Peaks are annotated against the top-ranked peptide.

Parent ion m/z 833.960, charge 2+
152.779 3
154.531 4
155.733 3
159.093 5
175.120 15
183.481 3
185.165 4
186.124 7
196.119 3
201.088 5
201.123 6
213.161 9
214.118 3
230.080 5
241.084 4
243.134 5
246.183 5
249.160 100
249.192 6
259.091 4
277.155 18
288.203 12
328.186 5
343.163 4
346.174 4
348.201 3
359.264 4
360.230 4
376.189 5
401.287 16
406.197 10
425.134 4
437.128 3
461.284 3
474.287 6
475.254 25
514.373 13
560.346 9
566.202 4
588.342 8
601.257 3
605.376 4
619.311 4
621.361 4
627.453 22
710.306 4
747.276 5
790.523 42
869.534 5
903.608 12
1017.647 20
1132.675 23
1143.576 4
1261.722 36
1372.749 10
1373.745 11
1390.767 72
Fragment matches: 175.120 [y1 +R]; 288.203 [y2 +I]; 401.287 [y3 +I]; 514.373 [y4 +L]; 627.453 [y5 +L]; 790.523 [y6 +Y]; 903.608 [y7 +L]; 1017.647 [y8 +N]; 1132.675 [y9 +D]; 1261.722 [y10 +E]; 1390.767 [y11 +E]; 277.155 [b2 +YI]; 406.197 [b3 +E]; 1372.749 [y11-H2O]; 1373.745 [y11-NH3]; 747.276 [b6-NH3]; 249.160 [a2]; 241.084 [internal EE-H2O]; 243.134 [internal IE]; 259.091 [internal EE]; 343.163 [internal DNL]
Proposed sequence: YIEEDNLYLLIIR (confidence 0.99)
Mods: none
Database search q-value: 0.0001
Measured neutral mass: 1665.905 Da

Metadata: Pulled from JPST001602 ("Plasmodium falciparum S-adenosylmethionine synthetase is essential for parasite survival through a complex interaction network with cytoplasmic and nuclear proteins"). Conditions of this sample: organism: Plasmodium falciparum; strain: NF54; extract: streptavidin pull-down of biotinylated proteins; method: nanoLC-MS/MS Orbitrap Exploris 480 DDA positive mode. The proteins underwent trypsin digestion. Fragmentation was done with HCD.